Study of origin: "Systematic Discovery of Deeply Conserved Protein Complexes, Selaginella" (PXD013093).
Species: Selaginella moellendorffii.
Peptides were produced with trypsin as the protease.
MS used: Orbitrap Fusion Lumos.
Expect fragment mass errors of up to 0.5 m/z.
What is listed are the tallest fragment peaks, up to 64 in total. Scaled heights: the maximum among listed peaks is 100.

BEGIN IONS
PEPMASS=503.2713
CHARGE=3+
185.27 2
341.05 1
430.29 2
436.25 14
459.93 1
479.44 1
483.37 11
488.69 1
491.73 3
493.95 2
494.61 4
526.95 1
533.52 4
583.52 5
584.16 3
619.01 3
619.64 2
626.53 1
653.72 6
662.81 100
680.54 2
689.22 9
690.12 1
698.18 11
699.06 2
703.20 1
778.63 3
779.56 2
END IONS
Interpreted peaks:
| m/z | ion |
|---|---|
| 533.52 | y5 |
| 583.52 | y10(2+) |
| 619.01 | y11(2+) |
| 662.81 | y12(2+) |
| 698.18 | y13(2+) |
| 185.27 | b2 |
| 436.25 | y12-H2O(3+) |
| 689.22 | y13-H2O(2+) |
Sequence: LASAIKDEFGSLEK (almost certain)
PTMs: none; Molecular formula: C67H110N16O23; Monoisotopic mass: 1506.7930 Da; Precursor error: -0.6 ppm; Backbone bonds with an ion: 5 of 13; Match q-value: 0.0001; Taxon: Selaginella moellendorffii; Neutral mass: 1506.792 Da